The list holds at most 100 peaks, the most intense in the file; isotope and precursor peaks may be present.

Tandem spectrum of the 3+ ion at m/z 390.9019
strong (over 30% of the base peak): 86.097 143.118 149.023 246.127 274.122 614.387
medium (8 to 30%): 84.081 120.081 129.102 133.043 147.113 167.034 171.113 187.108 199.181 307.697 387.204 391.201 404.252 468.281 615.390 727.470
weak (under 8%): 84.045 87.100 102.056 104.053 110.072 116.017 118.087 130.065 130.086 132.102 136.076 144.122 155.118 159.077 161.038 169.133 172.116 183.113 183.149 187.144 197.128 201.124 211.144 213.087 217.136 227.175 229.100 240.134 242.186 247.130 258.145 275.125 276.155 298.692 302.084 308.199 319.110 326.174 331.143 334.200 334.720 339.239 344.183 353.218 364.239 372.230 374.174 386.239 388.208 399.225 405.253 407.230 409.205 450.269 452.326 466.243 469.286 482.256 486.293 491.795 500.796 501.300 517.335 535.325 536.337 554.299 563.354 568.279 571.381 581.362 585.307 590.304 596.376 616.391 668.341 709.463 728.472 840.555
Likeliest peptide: GLC[+57.0215]LLPLKEK - 0.99
PTMs: carbamidomethylation on C3
Molecular formula: C53H95N13O14S
Precursor error: -0.3 ppm
Intensity explained: 75%
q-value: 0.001
Precursor neutral mass: 1169.684 Da
Peptide ends: one end was not made by the enzyme
Peaks accounted for:
86.097,imm(L/I)
143.118,a2+
246.127,int LC[+57.0215]-CO
614.387,y5+
274.122,int LC[+57.0215]
129.102,y1-H2O+
133.043,imm(C(cam))
727.470,y6+
615.390,y5+ isotope
307.697,y5++
171.113,b2+
84.081,imm(K-NH3)
404.252,y3+
147.113,y1+
387.204,int LC[+57.0215]L
199.181,int LL-CO
468.281,int PLKE
183.149,int LP-CO
339.239,int PLK
728.472,y6+ isotope
211.144,int LP
276.155,y2+
517.335,y4+
258.145,y2-H2O+
247.130,int LC[+57.0215]-CO isotope
500.796,y8++
331.143,b3+
144.122,a2+ isotope
130.086,y1-NH3+
275.125,int LC[+57.0215] isotope
87.100,imm(L/I) isotope
308.199,y5++ isotope
596.376,y5-H2O+
227.175,int LL
501.300,y8++ isotope
386.239,y3-H2O+
298.692,y5-H2O++
242.186,int LK
364.239,y6++
452.326,int LPLK
172.116,b2+ isotope
709.463,y6-H2O+
616.391,y5+ 2nd isotope
840.555,y7+
469.286,int PLKE isotope
84.045,imm(E-H2O)
388.208,int LC[+57.0215]L isotope
405.253,y3+ isotope
102.056,imm(E)
334.200,y8+++
491.795,y8-H2O++

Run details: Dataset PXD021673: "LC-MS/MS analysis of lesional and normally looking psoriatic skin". The sample derives from Homo sapiens. Conditions of this sample: material: healthy skin; clinical group: healthy volunteer. enzyme=trypsin. Which instrument and fragmentation? Q Exactive and HCD.